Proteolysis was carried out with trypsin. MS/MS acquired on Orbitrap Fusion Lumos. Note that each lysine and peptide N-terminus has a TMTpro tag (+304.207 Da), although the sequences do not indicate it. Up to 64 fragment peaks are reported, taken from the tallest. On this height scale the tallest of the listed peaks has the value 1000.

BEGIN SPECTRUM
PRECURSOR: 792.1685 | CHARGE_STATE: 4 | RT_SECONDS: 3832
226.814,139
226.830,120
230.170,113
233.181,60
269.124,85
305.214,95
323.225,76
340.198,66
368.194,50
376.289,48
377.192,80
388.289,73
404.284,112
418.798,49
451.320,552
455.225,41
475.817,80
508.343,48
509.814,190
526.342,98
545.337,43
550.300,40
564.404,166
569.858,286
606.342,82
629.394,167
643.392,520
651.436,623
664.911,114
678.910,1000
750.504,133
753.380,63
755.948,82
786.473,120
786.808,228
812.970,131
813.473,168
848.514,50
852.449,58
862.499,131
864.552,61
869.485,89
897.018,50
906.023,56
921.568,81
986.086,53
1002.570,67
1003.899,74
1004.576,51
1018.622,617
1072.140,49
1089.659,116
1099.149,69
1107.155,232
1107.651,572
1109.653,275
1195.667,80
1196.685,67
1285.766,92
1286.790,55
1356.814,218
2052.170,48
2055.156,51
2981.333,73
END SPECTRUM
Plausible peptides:
* SDVM(+15.99)VVGFDGTPDGEKAVNDGK (highly likely)
Modified residues: oxidation on M4 | Molecular formula: C118[13C]21H224N28[15N]6O46S | Theoretical neutral mass: 3164.6481 Da | Mass error: -1.0 ppm | Intensity explained: 10% | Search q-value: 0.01 | Measured neutral mass: 3164.645 Da
Fragment ions:
305.214 cleaved tag
451.320 y1
508.343 y2
606.342 b3
753.380 b4
852.449 b5
869.485 y11^2